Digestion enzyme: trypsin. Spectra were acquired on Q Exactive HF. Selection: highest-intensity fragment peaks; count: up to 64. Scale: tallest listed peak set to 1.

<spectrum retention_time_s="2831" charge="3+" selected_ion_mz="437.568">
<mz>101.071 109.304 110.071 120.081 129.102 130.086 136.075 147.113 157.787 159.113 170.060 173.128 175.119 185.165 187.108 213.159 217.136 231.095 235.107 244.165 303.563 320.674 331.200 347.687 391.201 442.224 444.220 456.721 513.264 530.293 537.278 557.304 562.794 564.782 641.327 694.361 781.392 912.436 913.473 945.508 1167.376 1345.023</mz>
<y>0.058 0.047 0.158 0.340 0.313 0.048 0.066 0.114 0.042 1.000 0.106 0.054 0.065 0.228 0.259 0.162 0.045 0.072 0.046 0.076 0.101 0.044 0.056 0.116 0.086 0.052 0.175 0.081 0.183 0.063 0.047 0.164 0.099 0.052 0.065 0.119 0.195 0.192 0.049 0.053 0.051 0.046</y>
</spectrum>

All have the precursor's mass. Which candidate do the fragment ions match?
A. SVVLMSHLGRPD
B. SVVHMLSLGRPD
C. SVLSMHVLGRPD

The answer is A.

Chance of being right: 0.99
Peak identities: 159.113: a2, 187.108: b2, 185.165: int. VL-CO, 781.392: y7, 912.436: y8, 513.264: y9^2, 444.220: y4, 557.304: y5, 213.159: int. VL, 110.071: immonium H, 694.361: y6, 347.687: y6^2, 562.794: y10^2, 391.201: y7^2, 456.721: y8^2, 231.095: y2, 530.293: b5